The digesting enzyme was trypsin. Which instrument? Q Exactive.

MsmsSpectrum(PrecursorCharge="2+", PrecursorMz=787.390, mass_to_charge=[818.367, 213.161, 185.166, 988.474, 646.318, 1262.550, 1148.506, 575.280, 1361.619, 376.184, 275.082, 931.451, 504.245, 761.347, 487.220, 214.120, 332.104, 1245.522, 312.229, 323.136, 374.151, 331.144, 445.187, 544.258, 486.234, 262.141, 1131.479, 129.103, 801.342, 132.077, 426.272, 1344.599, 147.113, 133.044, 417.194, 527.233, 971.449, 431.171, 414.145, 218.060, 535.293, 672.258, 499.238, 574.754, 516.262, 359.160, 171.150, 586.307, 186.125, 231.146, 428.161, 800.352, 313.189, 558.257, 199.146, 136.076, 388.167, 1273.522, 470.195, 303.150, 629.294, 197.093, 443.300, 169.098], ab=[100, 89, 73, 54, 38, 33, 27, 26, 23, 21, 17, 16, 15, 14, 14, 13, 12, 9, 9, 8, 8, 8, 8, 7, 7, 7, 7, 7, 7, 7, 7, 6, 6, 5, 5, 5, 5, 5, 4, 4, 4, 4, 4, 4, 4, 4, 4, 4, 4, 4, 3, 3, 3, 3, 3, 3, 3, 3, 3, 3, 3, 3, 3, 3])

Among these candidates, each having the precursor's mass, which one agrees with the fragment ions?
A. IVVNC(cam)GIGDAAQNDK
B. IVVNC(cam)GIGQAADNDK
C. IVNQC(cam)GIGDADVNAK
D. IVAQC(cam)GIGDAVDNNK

A. Count of matched b and y ions: 18 for A, 15 for B, 3 for C and 3 for D.

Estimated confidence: 99%
Fragment matches: y1-H2O 129.103, Imm-C(cam) 133.044, y1 147.113, VV-CO internal 171.150, a2 185.166, VN-CO internal 186.125, VV internal 199.146, b2 213.161, VN internal 214.120, C(cam)G internal 218.060, y2 262.141, NC(cam) internal 275.082, b3 312.229, VVN internal 313.189, C(cam)GI internal 331.144, NC(cam)G internal 332.104, y3-NH3 359.160, VNC(cam) internal 374.151, y3 376.184, C(cam)GIG internal 388.167, b4 426.272, VNC(cam)G internal 431.171, NC(cam)GI internal 445.187, y4-H2O 486.234, y4-NH3 487.220, y4 504.245, y5-NH3 558.257, y11²⁺ 574.754, y5 575.280, b5 586.307, y6-NH3 629.294, y6 646.318, y7 761.347, y8-H2O 800.352, y8-NH3 801.342, y8 818.367, y9 931.451, y10-NH3 971.449, y10 988.474, y11-NH3 1131.479, y11 1148.506, y12-NH3 1245.522, y12 1262.550, y13-NH3 1344.599, y13 1361.619